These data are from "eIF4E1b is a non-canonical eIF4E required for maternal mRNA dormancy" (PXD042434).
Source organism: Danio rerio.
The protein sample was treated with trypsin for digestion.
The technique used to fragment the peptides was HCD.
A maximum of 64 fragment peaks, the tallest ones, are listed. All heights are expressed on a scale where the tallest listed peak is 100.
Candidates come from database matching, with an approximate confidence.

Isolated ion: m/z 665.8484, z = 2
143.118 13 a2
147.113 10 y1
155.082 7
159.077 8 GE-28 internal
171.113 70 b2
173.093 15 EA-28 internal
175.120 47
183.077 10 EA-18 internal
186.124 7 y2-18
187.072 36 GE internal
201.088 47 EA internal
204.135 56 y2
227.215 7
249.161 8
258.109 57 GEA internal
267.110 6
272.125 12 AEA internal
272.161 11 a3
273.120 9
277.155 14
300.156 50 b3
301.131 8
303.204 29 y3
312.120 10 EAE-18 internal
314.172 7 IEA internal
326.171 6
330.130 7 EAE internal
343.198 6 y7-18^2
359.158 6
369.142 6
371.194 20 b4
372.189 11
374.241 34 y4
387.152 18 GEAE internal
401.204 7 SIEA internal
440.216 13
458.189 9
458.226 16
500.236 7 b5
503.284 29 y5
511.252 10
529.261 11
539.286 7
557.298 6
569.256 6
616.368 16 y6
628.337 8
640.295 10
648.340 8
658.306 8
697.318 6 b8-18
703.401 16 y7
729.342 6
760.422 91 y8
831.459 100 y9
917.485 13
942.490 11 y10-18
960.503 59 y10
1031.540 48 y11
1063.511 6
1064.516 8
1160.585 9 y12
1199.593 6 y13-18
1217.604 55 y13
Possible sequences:
1. IGEAEAGSIEAVGK | confident, 99%
PTMs: none
Monoisotopic mass: 1329.6776 Da
Intensity explained: 78%
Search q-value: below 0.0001
Neutral mass: 1329.682 Da
Order not fixed by the main ion series: none